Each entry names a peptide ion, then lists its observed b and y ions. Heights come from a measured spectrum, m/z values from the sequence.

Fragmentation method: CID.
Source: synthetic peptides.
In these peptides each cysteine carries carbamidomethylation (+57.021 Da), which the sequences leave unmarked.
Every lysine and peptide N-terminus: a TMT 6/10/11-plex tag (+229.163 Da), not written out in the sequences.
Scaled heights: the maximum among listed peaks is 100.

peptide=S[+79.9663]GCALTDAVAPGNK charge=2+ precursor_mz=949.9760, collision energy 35
Peak: 376.276, Intensity: 22 [y1]
Peak: 397.169, Intensity: 4 [b1]
Peak: 443.271, Intensity: 1 [y7++]
Peak: 490.319, Intensity: 5 [y2]
Peak: 500.785, Intensity: 1 [y8++]
Peak: 547.340, Intensity: 6 [y3]
Peak: 551.309, Intensity: 3 [y9++]
Peak: 607.851, Intensity: 10 [y10++]
Peak: 614.221, Intensity: 3 [b3]
Peak: 643.369, Intensity: 8 [y11++]
Peak: 644.393, Intensity: 100 [y4]
Peak: 685.258, Intensity: 10 [b4]
Peak: 715.430, Intensity: 60 [y5]
Peak: 723.385, Intensity: 2 [y12++]
Peak: 751.895, Intensity: 3 [y13++]
Peak: 798.342, Intensity: 14 [b5]
Peak: 814.498, Intensity: 12 [y6]
Peak: 885.536, Intensity: 97 [y7]
Peak: 899.390, Intensity: 14 [b6]
Peak: 1000.562, Intensity: 10 [y8]
Peak: 1014.417, Intensity: 31 [b7]
Peak: 1085.454, Intensity: 9 [b8]
Peak: 1101.610, Intensity: 17 [y9]
Peak: 1184.522, Intensity: 28 [b9]
Peak: 1214.694, Intensity: 9 [y10]
Peak: 1255.559, Intensity: 41 [b10]
Peak: 1285.731, Intensity: 6 [y11]
Peak: 1352.612, Intensity: 2 [b11]
Peak: 1409.633, Intensity: 2 [b12]
Peak: 1502.783, Intensity: 9 [y13]
Peak: 1523.676, Intensity: 7 [b13]

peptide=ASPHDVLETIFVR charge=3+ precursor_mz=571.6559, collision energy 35
Peak: 175.119, Intensity: 3 [y1]
Peak: 274.187, Intensity: 6 [y2]
Peak: 301.207, Intensity: 3 [b1]
Peak: 388.239, Intensity: 19 [b2]
Peak: 421.256, Intensity: 32 [y3]
Peak: 485.292, Intensity: 10 [b3]
Peak: 488.795, Intensity: 3 [y8++]
Peak: 534.340, Intensity: 29 [y4]
Peak: 539.790, Intensity: 71 [b8++]
Peak: 546.308, Intensity: 6 [y9++]
Peak: 590.314, Intensity: 19 [b9++]
Peak: 614.838, Intensity: 3 [y10++]
Peak: 622.351, Intensity: 10 [b4]
Peak: 635.388, Intensity: 61 [y5]
Peak: 646.856, Intensity: 10 [b10++]
Peak: 720.390, Intensity: 6 [b11++]
Peak: 737.378, Intensity: 6 [b5]
Peak: 764.430, Intensity: 100 [y6]
Peak: 769.924, Intensity: 6 [b12++]
Peak: 836.446, Intensity: 3 [b6]
Peak: 877.514, Intensity: 84 [y7]
Peak: 976.583, Intensity: 26 [y8]
Peak: 1091.609, Intensity: 23 [y9]

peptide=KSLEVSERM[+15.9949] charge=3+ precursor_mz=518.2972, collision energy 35
Peak: 166.053, Intensity: 2 [y1]
Peak: 322.154, Intensity: 10 [y2]
Peak: 337.734, Intensity: 12 [b2++]
Peak: 394.276, Intensity: 24 [b3++]
Peak: 451.197, Intensity: 2 [y3]
Peak: 458.797, Intensity: 63 [b4++]
Peak: 508.331, Intensity: 27 [b5++]
Peak: 538.229, Intensity: 5 [y4]
Peak: 551.847, Intensity: 27 [b6++]
Peak: 616.369, Intensity: 100 [b7++]
Peak: 637.297, Intensity: 15 [y5]
Peak: 694.419, Intensity: 10 [b8++]
Peak: 766.340, Intensity: 10 [y6]
Peak: 879.424, Intensity: 2 [y7]
Peak: 966.456, Intensity: 5 [y8]

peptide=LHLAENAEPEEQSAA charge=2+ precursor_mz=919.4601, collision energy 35
Peak: 376.183, Intensity: 1 [y4]
Peak: 480.313, Intensity: 3 [b2]
Peak: 489.782, Intensity: 1 [b7++]
Peak: 505.225, Intensity: 1 [y5]
Peak: 554.303, Intensity: 3 [b8++]
Peak: 593.397, Intensity: 4 [b3]
Peak: 602.830, Intensity: 1 [b9++]
Peak: 664.434, Intensity: 5 [b4]
Peak: 667.351, Intensity: 4 [b10++]
Peak: 731.321, Intensity: 48 [y7]
Peak: 793.477, Intensity: 7 [b5]
Peak: 795.902, Intensity: 23 [b12++]
Peak: 839.418, Intensity: 19 [b13++]
Peak: 860.363, Intensity: 5 [y8]
Peak: 874.936, Intensity: 16 [b14++]
Peak: 907.520, Intensity: 4 [b6]
Peak: 978.557, Intensity: 11 [b7]
Peak: 1045.443, Intensity: 2 [y10]
Peak: 1107.600, Intensity: 100 [b8]
Peak: 1204.652, Intensity: 1 [b9]
Peak: 1245.523, Intensity: 1 [y12]
Peak: 1333.695, Intensity: 6 [b10]
Peak: 1462.738, Intensity: 7 [b11]

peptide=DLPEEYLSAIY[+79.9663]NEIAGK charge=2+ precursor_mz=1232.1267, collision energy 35
Peak: 345.197, Intensity: 9 [b1]
Peak: 376.276, Intensity: 7 [y1]
Peak: 433.297, Intensity: 20 [y2]
Peak: 458.281, Intensity: 46 [b2]
Peak: 504.334, Intensity: 30 [y3]
Peak: 555.334, Intensity: 6 [b3]
Peak: 617.418, Intensity: 25 [y4]
Peak: 684.377, Intensity: 30 [b4]
Peak: 746.461, Intensity: 13 [y5]
Peak: 813.419, Intensity: 53 [b5]
Peak: 860.504, Intensity: 26 [y6]
Peak: 890.442, Intensity: 3 [y13++]
Peak: 954.963, Intensity: 8 [y14++]
Peak: 976.482, Intensity: 61 [b6]
Peak: 1003.490, Intensity: 9 [y15++]
Peak: 1060.032, Intensity: 8 [y16++]
Peak: 1089.567, Intensity: 100 [b7]
Peak: 1103.534, Intensity: 59 [y7]
Peak: 1176.599, Intensity: 44 [b8]
Peak: 1216.618, Intensity: 32 [y8]
Peak: 1247.636, Intensity: 20 [b9]
Peak: 1287.655, Intensity: 42 [y9]
Peak: 1360.720, Intensity: 48 [b10]
Peak: 1374.687, Intensity: 72 [y10]
Peak: 1487.771, Intensity: 31 [y11]
Peak: 1603.749, Intensity: 10 [b11]
Peak: 1650.834, Intensity: 37 [y12]
Peak: 1717.792, Intensity: 7 [b12]
Peak: 1779.877, Intensity: 7 [y13]
Peak: 1846.835, Intensity: 14 [b13]
Peak: 1908.919, Intensity: 10 [y14]
Peak: 1959.919, Intensity: 18 [b14]

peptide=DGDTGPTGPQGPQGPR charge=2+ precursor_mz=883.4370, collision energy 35
Peak: 329.193, Intensity: 3 [y3]
Peak: 345.197, Intensity: 21 [b1]
Peak: 402.219, Intensity: 5 [b2]
Peak: 517.246, Intensity: 98 [b3]
Peak: 554.305, Intensity: 7 [y5]
Peak: 574.794, Intensity: 4 [y12++]
Peak: 611.326, Intensity: 16 [y6]
Peak: 618.293, Intensity: 13 [b4]
Peak: 675.315, Intensity: 16 [b5]
Peak: 739.385, Intensity: 2 [y7]
Peak: 772.367, Intensity: 3 [b6]
Peak: 836.437, Intensity: 17 [y8]
Peak: 873.415, Intensity: 5 [b7]
Peak: 893.459, Intensity: 18 [y9]
Peak: 930.437, Intensity: 14 [b8]
Peak: 994.506, Intensity: 3 [y10]
Peak: 1027.489, Intensity: 1 [b9]
Peak: 1091.559, Intensity: 21 [y11]
Peak: 1148.581, Intensity: 27 [y12]
Peak: 1155.548, Intensity: 16 [b10]
Peak: 1212.569, Intensity: 10 [b11]
Peak: 1249.628, Intensity: 100 [y13]
Peak: 1364.655, Intensity: 3 [y14]
Peak: 1421.677, Intensity: 31 [y15]
Peak: 1437.681, Intensity: 6 [b13]
Peak: 1494.702, Intensity: 3 [b14]
Peak: 1591.755, Intensity: 3 [b15]

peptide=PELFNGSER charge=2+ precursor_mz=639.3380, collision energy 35
Peak: 304.162, Intensity: 2 [y2]
Peak: 391.194, Intensity: 2 [y3]
Peak: 448.215, Intensity: 12 [y4]
Peak: 456.266, Intensity: 100 [b2]
Peak: 562.258, Intensity: 22 [y5]
Peak: 569.350, Intensity: 70 [b3]
Peak: 709.326, Intensity: 45 [y6]
Peak: 716.418, Intensity: 55 [b4]
Peak: 822.410, Intensity: 98 [y7]
Peak: 830.461, Intensity: 43 [b5]
Peak: 887.482, Intensity: 27 [b6]
Peak: 951.453, Intensity: 15 [y8]
Peak: 974.514, Intensity: 30 [b7]
Peak: 1103.557, Intensity: 88 [b8]

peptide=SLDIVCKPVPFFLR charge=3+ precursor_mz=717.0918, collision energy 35
Peak: 317.202, Intensity: 5 [b1]
Peak: 430.286, Intensity: 4 [b2]
Peak: 435.271, Intensity: 1 [y3]
Peak: 545.313, Intensity: 63 [b3]
Peak: 582.340, Intensity: 1 [y4]
Peak: 616.889, Intensity: 7 [y8++]
Peak: 637.881, Intensity: 58 [b7++]
Peak: 658.397, Intensity: 14 [b4]
Peak: 679.393, Intensity: 21 [y5]
Peak: 686.407, Intensity: 12 [b8++]
Peak: 696.905, Intensity: 21 [y9++]
Peak: 735.941, Intensity: 46 [b9++]
Peak: 746.439, Intensity: 12 [y10++]
Peak: 757.466, Intensity: 14 [b5]
Peak: 778.461, Intensity: 2 [y6]
Peak: 784.468, Intensity: 1 [b10++]
Peak: 802.981, Intensity: 100 [y11++]
Peak: 858.002, Intensity: 24 [b11++]
Peak: 860.495, Intensity: 13 [y12++]
Peak: 875.514, Intensity: 41 [y7]
Peak: 917.496, Intensity: 23 [b6]
Peak: 931.536, Intensity: 25 [b12++]
Peak: 988.078, Intensity: 26 [b13++]
Peak: 1232.772, Intensity: 2 [y8]
Peak: 1274.754, Intensity: 1 [b7]
Peak: 1392.802, Intensity: 3 [y9]